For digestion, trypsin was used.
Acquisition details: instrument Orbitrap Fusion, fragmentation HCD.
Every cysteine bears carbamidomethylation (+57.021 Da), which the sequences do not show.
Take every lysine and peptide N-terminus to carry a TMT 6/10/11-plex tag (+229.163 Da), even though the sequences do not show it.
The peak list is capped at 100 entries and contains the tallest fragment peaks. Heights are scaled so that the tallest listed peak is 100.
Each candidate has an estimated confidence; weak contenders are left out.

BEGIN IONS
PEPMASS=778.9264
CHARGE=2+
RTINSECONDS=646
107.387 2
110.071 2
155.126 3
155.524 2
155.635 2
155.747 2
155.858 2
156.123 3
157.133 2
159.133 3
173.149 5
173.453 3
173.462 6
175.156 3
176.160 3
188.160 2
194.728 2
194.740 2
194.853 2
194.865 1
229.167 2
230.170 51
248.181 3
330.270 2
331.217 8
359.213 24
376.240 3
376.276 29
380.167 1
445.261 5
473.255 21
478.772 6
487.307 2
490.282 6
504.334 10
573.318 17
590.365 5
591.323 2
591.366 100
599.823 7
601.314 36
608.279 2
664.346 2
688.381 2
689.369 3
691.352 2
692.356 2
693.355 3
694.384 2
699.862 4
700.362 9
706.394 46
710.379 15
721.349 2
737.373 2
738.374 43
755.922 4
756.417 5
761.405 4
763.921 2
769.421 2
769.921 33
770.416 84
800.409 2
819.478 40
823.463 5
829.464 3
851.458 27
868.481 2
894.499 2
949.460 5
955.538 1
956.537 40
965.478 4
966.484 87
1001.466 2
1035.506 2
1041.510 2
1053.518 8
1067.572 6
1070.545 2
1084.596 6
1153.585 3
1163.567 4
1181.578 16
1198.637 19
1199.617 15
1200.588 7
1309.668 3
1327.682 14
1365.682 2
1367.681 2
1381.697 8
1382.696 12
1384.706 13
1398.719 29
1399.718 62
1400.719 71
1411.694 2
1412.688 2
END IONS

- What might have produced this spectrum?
  ENQHLDSQK
Conf.: 0.99

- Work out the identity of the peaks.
  110.07 = immonium H | 230.17 = cleaved tag | 331.22 = a1 | 359.21 = b1 | 376.28 = y1 | 380.17 = int(NQH) | 445.26 = a2 | 473.26 = b2 | 478.77 = y6++ | 487.31 = y2-NH3 | 504.33 = y2 | 573.32 = a3 | 591.37 = y3 | 599.82 = y8++ | 601.31 = b3 | 688.38 = y4-H2O | 689.37 = y4-NH3 | 706.39 = y4 | 710.38 = a4 | 721.35 = b4-NH3 | 738.37 = b4 | 769.92 = p-H2O++ | 770.42 = p-NH3++ | 819.48 = y5 | 823.46 = a5 | 851.46 = b5 | 949.46 = b6-NH3 | 956.54 = y6 | 966.48 = b6 | 1035.51 = b7-H2O | 1053.52 = b7 | 1067.57 = y7-NH3 | 1084.60 = y7 | 1153.59 = a8 | 1163.57 = b8-H2O | 1181.58 = b8 | 1198.64 = y8

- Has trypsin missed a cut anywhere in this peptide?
  None.